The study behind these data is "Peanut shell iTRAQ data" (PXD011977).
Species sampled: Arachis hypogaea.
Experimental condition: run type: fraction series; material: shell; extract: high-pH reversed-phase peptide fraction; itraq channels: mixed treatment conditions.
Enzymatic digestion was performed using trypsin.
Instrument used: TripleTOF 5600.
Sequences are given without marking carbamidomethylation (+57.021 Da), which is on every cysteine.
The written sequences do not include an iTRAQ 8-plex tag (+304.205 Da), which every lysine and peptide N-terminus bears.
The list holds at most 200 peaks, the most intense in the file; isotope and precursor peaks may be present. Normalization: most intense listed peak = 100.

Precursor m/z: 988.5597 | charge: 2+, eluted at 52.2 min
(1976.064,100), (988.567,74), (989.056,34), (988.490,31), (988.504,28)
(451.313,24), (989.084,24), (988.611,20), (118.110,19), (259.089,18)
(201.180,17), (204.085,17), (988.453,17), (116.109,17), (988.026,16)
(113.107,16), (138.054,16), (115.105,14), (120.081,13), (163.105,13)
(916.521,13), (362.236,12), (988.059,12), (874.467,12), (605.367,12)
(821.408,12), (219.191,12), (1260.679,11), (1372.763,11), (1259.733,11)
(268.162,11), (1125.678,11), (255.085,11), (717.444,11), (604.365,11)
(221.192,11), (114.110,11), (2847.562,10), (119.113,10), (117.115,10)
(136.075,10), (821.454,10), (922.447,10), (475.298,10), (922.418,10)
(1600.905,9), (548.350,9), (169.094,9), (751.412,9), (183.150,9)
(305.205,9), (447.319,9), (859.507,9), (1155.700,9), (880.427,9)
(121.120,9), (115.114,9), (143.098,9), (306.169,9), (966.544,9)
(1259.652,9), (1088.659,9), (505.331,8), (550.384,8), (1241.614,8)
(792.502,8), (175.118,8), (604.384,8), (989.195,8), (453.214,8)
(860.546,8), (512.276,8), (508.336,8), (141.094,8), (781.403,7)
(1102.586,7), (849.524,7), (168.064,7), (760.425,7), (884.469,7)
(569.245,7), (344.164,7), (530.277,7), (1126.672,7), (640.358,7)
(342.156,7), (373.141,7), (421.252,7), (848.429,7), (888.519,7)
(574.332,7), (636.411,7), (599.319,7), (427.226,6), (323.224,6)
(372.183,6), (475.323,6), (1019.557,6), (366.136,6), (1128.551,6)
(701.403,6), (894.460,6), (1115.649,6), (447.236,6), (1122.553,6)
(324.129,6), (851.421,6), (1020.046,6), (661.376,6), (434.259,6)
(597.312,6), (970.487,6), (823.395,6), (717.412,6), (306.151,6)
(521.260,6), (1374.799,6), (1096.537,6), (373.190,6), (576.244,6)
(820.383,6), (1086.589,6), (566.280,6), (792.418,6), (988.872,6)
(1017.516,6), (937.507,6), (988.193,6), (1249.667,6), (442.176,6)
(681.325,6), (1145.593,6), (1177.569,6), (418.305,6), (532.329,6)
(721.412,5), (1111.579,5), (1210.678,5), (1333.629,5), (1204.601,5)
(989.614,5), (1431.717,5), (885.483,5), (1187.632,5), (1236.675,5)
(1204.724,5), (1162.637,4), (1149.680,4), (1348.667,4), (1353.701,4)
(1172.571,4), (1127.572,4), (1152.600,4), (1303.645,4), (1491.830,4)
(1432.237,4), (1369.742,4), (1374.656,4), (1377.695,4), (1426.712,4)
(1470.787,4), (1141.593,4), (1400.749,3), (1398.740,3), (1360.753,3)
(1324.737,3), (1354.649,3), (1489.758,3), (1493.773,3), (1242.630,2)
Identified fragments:
988.567,p++
118.110,reporter
116.109,reporter
113.107,reporter
115.105,reporter
362.236,b1
1372.763,y13
717.444,b4
604.365,b3
114.110,reporter
119.113,reporter
117.115,reporter
751.412,y14++
447.319,a2
1155.700,b8
121.120,reporter
115.114,reporter
1259.652,y12
175.118,y1
599.319,y6-H2O
475.323,b2
447.236,y4
1145.593,y11-NH3
1162.637,y11
Peptide call: GIELPILDGFAVSNAR
How sure: 90%
Calculated monoisotopic mass: 1975.1045 Da
Backbone bonds with an ion: 8 of 15
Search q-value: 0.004
Protein match: Lipid-binding serum glycoprotein C-terminal domain-containing protein (Ahy_B07g088730, A0A444YFB4)
Residues: 448-463
Neutral mass: 1975.105 Da
Residues the ladder does not order: I6-D8, G9-V12, S13-A15